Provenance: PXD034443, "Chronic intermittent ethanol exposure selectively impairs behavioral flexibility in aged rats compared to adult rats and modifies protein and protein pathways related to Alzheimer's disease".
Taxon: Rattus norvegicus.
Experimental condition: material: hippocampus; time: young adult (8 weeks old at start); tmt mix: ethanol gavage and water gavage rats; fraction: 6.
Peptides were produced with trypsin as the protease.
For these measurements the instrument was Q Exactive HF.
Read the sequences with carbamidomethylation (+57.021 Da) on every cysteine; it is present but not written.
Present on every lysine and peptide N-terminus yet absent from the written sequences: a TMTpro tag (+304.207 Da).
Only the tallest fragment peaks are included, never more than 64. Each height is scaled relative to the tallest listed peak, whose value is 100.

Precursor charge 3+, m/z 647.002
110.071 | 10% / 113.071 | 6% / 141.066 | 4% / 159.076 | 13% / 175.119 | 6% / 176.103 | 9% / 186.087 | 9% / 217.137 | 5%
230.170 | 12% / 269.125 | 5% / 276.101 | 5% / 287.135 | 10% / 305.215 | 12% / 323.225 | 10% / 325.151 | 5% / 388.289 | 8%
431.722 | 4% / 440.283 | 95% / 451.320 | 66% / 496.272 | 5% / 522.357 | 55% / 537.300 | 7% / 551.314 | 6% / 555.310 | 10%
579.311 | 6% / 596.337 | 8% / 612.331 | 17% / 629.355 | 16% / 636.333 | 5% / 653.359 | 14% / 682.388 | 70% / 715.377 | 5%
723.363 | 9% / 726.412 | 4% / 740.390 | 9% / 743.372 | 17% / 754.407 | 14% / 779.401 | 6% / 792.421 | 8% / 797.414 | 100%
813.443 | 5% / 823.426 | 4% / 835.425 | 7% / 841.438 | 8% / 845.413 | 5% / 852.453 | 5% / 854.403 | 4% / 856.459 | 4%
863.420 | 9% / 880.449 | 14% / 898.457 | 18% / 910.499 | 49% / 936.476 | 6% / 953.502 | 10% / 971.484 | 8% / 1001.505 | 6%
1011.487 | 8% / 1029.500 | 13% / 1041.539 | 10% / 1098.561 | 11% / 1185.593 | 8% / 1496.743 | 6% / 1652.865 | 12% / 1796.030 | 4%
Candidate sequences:
* TGQYSGMLDCAK, high
Intensity explained: 54%
Source protein: Mitochondrial adenyl nucleotide antiporter SLC25A25 (Slc25a25, Q8K3P6)
Protein positions: 313-324
Species: Rattus norvegicus
Stretches of unproven order: T1-Y4
Annotation:
451.320 y1
522.357 y2
682.388 y3
797.414 y4
910.499 y5
1041.539 y6
1098.561 y7
1185.593 y8
754.407 b4
841.438 b5
898.457 b6
1029.500 b7
779.401 y4-H2O
823.426 b5-H2O
880.449 b6-H2O
1011.487 b7-H2O
726.412 a4
813.443 a5
1001.505 a7
186.087 internal-GQ
276.101 internal-SGM
305.215 cleaved tag